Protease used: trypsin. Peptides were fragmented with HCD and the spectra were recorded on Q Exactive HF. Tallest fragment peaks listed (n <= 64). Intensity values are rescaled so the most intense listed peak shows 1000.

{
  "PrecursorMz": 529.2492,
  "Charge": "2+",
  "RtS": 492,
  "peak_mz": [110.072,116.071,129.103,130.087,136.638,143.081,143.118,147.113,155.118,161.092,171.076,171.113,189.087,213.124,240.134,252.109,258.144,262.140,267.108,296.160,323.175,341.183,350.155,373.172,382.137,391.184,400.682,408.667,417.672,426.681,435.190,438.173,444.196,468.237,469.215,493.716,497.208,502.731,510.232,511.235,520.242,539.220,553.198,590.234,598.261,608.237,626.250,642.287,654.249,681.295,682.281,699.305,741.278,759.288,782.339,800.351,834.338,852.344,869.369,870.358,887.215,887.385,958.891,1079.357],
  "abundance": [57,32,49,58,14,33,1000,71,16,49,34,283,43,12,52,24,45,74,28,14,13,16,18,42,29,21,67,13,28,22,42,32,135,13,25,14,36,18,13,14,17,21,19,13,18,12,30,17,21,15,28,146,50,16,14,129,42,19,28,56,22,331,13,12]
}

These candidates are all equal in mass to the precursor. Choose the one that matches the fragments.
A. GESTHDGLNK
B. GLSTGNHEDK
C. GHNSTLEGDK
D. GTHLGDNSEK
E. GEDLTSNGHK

Candidate B.

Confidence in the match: near certain
Fragment assignments: 110.072 = immonium H; 129.103 = y1-H2O; 130.087 = y1-NH3; 143.118 = a2; 147.113 = y1; 161.092 = internal ST-CO; 171.076 = internal ST-H2O; 171.113 = b2; 189.087 = internal ST; 240.134 = b3-H2O; 252.109 = internal NH; 258.144 = b3; 262.140 = y2; 267.108 = internal HE; 341.183 = b4-H2O; 350.155 = y6++; 373.172 = y3-H2O; 382.137 = internal HED; 391.184 = y3; 400.682 = y7++; 435.190 = y8-H2O++; 438.173 = internal GNHE; 444.196 = y8++; 510.232 = y4-H2O; 520.242 = parent-H2O++; 642.287 = y5; 681.295 = y6-H2O; 682.281 = y6-NH3; 699.305 = y6; 782.339 = y7-H2O; 800.351 = y7; 869.369 = y8-H2O; 870.358 = y8-NH3; 887.385 = y8